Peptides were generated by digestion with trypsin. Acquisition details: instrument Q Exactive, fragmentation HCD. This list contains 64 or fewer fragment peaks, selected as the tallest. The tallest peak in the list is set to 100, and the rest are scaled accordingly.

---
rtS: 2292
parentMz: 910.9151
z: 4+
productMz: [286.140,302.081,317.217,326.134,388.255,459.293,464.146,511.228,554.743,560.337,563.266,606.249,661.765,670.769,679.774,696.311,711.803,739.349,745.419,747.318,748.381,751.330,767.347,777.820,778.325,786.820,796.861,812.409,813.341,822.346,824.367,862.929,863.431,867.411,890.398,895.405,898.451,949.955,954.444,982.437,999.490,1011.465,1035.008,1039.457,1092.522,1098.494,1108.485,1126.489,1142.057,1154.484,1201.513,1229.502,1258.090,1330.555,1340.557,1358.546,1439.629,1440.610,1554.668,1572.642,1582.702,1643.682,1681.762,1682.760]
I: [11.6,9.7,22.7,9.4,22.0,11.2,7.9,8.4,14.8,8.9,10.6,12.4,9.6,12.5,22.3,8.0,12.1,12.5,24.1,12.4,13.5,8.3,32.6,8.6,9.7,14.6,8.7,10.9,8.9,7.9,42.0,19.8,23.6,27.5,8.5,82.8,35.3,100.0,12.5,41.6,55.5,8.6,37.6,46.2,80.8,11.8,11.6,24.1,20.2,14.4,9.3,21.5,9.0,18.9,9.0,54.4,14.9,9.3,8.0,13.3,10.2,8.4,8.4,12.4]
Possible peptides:
- AGYRDGFGASGSCEVDAVCATQSGTRAYDNATAAVAK, 99%
Modifications: none; Share of listed intensity explained: 85%; Cleavages seen: 21 of 36
Assigned peaks:
mz,ion
949.955,y19++
895.405,b9+
1092.522,y22++
999.490,y20++
1358.546,b14+
1039.457,b11+
824.367,b8+
982.437,b10+
1035.008,y21++
898.451,y18++
767.347,b7+
867.411,a9+
745.419,y8+
1126.489,b12+
863.431,y17++ M+1
317.217,y3+
679.774,b14++
388.255,y4+
1229.502,b13+
1142.057,y23++
862.929,y17++
1330.555,a14+
554.743,b12-H2O++
786.820,b16++
748.381,y15++
1572.642,b16+
670.769,b14-H2O++
739.349,a7+
954.444,a10+
606.249,b13-H2O++
1098.494,a12+
1108.485,b12-H2O+
286.140,int(VDA)
459.293,y5+
812.409,y16++
778.325,b16-H2O++ M+1
1201.513,a13+
1258.090,y25++
813.341,b17-H2O++
560.337,y6+
1011.465,a11+
777.820,b16-H2O++
511.228,b11-H2O++
1643.682,b17+
822.346,b17++